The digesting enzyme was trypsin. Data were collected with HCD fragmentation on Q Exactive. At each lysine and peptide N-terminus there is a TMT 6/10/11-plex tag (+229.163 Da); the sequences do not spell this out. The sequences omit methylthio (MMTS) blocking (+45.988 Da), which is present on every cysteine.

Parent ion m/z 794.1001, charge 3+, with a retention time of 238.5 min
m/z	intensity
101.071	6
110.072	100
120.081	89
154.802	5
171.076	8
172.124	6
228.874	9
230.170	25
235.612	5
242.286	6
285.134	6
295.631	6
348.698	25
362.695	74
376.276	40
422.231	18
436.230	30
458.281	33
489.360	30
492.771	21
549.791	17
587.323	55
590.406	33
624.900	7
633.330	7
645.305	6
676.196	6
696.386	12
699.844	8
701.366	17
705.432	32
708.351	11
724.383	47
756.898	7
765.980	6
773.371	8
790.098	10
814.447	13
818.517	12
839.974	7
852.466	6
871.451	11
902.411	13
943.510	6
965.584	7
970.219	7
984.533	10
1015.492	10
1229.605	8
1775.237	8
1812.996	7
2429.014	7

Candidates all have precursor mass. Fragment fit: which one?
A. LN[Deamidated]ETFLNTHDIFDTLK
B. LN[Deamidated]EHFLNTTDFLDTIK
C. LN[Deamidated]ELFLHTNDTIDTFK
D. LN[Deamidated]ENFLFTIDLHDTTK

Choice B, LN[Deamidated]EHFLNTTDFLDTIK.

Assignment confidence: 98%
Marked peaks:
110.072 → Imm-H
120.081 → Imm-F
362.695 → b4++
587.323 → b3
724.383 → b4
376.276 → y1
458.281 → b2
590.406 → y3
705.432 → y4
436.230 → b5++
489.360 → y2
230.170 → whole tag
492.771 → b6++
549.791 → b7++
818.517 → y5
696.386 → a4
708.351 → b10++
871.451 → b5
984.533 → b6
773.371 → b11-NH3++
699.844 → b10-NH3++
965.584 → y6
285.134 → internal HF